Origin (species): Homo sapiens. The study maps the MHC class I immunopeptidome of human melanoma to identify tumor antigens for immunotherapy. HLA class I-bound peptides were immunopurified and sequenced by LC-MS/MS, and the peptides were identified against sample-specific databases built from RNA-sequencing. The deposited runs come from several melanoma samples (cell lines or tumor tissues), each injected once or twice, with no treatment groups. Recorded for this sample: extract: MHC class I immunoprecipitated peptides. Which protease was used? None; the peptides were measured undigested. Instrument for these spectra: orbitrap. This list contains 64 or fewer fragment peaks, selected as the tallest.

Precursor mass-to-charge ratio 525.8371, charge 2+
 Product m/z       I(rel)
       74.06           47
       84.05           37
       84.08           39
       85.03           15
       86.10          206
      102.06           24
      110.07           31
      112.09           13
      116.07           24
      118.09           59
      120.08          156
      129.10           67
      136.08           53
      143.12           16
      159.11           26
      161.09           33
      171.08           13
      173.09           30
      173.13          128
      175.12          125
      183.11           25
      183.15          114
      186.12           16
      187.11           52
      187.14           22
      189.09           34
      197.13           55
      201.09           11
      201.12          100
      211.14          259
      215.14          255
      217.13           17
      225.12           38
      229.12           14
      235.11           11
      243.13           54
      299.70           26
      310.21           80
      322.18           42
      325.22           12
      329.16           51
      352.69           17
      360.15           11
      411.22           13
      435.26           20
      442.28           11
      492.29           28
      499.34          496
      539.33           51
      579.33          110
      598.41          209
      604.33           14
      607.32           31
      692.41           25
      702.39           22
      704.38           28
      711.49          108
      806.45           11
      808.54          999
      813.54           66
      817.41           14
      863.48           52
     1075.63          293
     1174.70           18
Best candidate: ELPLVPVKR (99%)
Modified residues: none; Formula: C49H87N13O12; Share of listed intensity explained: 63%; Order taken from the database: E1-L2, P6-K8
Labelled peaks: 84.05 E-H2O immonium | 84.08 K-NH3 immonium | 86.10 L/I immonium | 102.06 a1 | 112.09 R-NH3 immonium | 175.12 y1 | 183.15 LP-CO internal | 197.13 VP internal | 211.14 LP internal | 215.14 a2 | 225.12 b2-H2O | 243.13 b2 | 299.70 y5(2+) | 310.21 PLV internal | 322.18 b3-H2O | 325.22 PVK internal | 435.26 b4-H2O | 499.34 y4 | 598.41 y5 | 711.49 y6 | 808.54 y7